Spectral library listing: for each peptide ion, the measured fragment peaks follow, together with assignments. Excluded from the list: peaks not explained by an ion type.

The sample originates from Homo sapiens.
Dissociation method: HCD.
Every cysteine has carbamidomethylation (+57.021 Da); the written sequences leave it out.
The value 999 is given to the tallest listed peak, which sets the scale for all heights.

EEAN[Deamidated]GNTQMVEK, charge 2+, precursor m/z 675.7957
mz: 102.0555; height: 87; ann: a1
mz: 129.1024; height: 999; ann: y1-H2O
mz: 130.0866; height: 78; ann: y1-NH3
mz: 147.1127; height: 337; ann: y1
mz: 231.0974; height: 360; ann: a2
mz: 241.0820; height: 203; ann: b2-H2O
mz: 258.1435; height: 106; ann: y2-H2O
mz: 259.0927; height: 265; ann: b2
mz: 276.1551; height: 267; ann: y2
mz: 312.1203; height: 85; ann: b3-H2O
mz: 375.2234; height: 204; ann: y3
mz: 502.7270; height: 80; ann: y9-NH3 2+
mz: 506.2652; height: 107; ann: y4
mz: 611.2797; height: 311; ann: y11 2+
mz: 634.3188; height: 64; ann: y5
mz: 735.3690; height: 210; ann: y6
mz: 849.4073; height: 123; ann: y7
mz: 1021.4592; height: 265; ann: y9
mz: 1092.4922; height: 253; ann: y10
ID confidence: fairly confident, 95%